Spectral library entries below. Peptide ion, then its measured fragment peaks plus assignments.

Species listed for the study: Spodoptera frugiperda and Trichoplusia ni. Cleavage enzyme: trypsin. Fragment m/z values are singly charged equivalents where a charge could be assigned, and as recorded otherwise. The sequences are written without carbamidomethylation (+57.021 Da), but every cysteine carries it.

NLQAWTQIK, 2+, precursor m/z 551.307
129.1024 (30) = y1-H2O+
147.1128 (31) = y1+
155.1178 (9)
169.0971 (18)
178.2108 (22)
183.1129 (26)
195.0770 (17)
200.1398 (100) = a2+
203.0665 (19)
204.1344 (20)
211.1077 (9) = b2-NH3+
226.1194 (9)
228.1343 (27) = b2+
230.1121 (8) = internal TQ
259.0741 (9)
260.1970 (8) = y2+
284.1239 (61)
356.1937 (21) = b3+
357.6635 (9)
371.1638 (71)
388.2577 (10) = y3+
391.2328 (11)
429.1797 (22)
489.3058 (30) = y4+
500.2200 (11)
517.2606 (8)
600.2797 (8)
600.8442 (16)
631.3425 (8)
666.3406 (8)
668.3326 (10)
675.3783 (38) = y5+
688.3374 (8)
714.3157 (64)
732.3353 (55)
746.4233 (88) = y6+
857.4540 (33) = y7-NH3+
874.4797 (73) = y7+
997.5504 (41)
1100.6125 (40)
Match probability: 99%

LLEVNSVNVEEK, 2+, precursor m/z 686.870
133.0433 (6)
147.4133 (14)
178.2129 (10)
189.0697 (7)
199.1808 (100) = a2+
201.1236 (14)
214.1194 (6) = internal VN
227.1755 (75) = b2+
234.0920 (20)
243.1336 (18) = internal LE
244.0755 (16)
262.0859 (17)
276.1559 (7) = y2+
305.1823 (12)
314.1469 (12)
343.1634 (6) = internal EVN
356.2178 (39) = b3+
359.0291 (17)
361.0281 (12)
387.1879 (15) = y3-H2O+
405.1997 (12) = y3+
427.2321 (7)
431.0889 (19)
468.2482 (23)
504.2678 (17) = y4+
618.3086 (42) = y5+
717.3797 (22) = y6+
751.3781 (56)
804.4125 (42) = y7+
862.4050 (11)
880.4210 (7)
901.4295 (6) = y8-NH3+
918.4509 (96) = y8+
981.4711 (44)
1017.5252 (53) = y9+
1018.5157 (26)
1112.5128 (48)
1128.5505 (17) = y10-H2O+
1146.5697 (57) = y10+
1213.5754 (7)
Match probability: 99%

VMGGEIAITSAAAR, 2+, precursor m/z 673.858
120.0809 (14)
120.0889 (1)
129.1020 (3)
136.0760 (2)
147.1125 (2)
155.1185 (19)
175.1194 (3) = y1+
203.1216 (28) = a2+
231.1164 (8) = b2+
233.1653 (3)
244.0938 (7) = internal GGE
246.0897 (2) = internal MGG
261.1572 (3)
274.1180 (15)
288.1364 (2) = b3+
292.1284 (4)
315.1724 (2)
357.1776 (3) = internal GGEI
375.1323 (6) = internal MGGE
428.2122 (3)
432.2639 (3)
471.2116 (3)
474.2001 (3) = b5+
475.2646 (6) = y5+
576.3076 (27) = y6+
626.2994 (2)
688.2767 (2)
689.3954 (29) = y7+
760.4323 (74) = y8+
803.1979 (2)
863.3842 (41)
873.5120 (39) = y9+
976.4653 (17)
1002.5435 (4) = y10+
1059.5775 (10) = y11+
1099.5846 (3) = y12-NH3+
1116.6008 (100) = y12+
1267.5875 (19)
Match probability: 99%

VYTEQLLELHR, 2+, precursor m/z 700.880
136.0760 (31) = immonium Y
175.1191 (17) = y1+
178.2378 (3)
203.1023 (5) = internal TE-CO
213.0872 (2) = internal TE-H2O
228.1336 (3)
231.0980 (5) = internal TE
235.1441 (44) = a2+
237.1231 (3) = internal YT-CO
258.1086 (2) = internal EQ
263.1392 (24) = b2+
265.1180 (5) = internal YT
291.1659 (3)
312.1799 (15) = y2+
341.1476 (2) = internal TEQ-H2O
346.1778 (3) = b3-H2O+
359.1596 (8) = internal TEQ
361.1873 (2)
364.1872 (7) = b3+
376.1503 (2)
425.2618 (20) = y3+
522.2866 (3)
554.3040 (27) = y4+
642.3419 (2) = y10-H2O++
667.3881 (46) = y5+
692.3693 (3) = precursor-NH3++
736.3463 (3)
780.4736 (48) = y6+
840.4131 (2)
891.5098 (11) = y7-NH3+
908.5327 (49) = y7+
946.5012 (3)
1019.5550 (4) = y8-H2O+
1037.5754 (44) = y8+
1043.5541 (19)
1120.6013 (2)
1121.5907 (5) = y9-NH3+
1138.6217 (100) = y9+
1301.6881 (14) = y10+
1399.7673 (61)
Match probability: 99%

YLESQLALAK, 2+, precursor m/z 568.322
120.0809 (7)
129.1023 (5) = y1-H2O+
130.0864 (5) = y1-NH3+
131.1176 (4)
136.0759 (72) = immonium Y
147.1127 (16) = y1+
201.1234 (4) = y2-NH3+
211.1449 (4)
218.1497 (6) = y2+
233.1629 (4)
244.1641 (5)
249.1601 (88) = a2+
261.1566 (5)
274.1242 (6)
277.1565 (31) = b2+
300.1568 (6)
318.1808 (7)
331.2358 (6) = y3+
402.2709 (14) = y4+
469.2733 (4)
480.2365 (4)
483.7321 (4)
494.2271 (4)
511.2568 (4)
512.2422 (5)
515.3552 (6) = y5+
529.2601 (5)
536.7806 (5)
559.2651 (14)
674.3447 (4)
706.3021 (5)
713.3969 (5)
730.4482 (33) = y7+
742.3348 (12)
791.6913 (4)
841.4843 (7) = y8-H2O+
859.4877 (100) = y8+
959.4684 (5)
972.5765 (28) = y9+
1023.4690 (13)
Match probability: 99%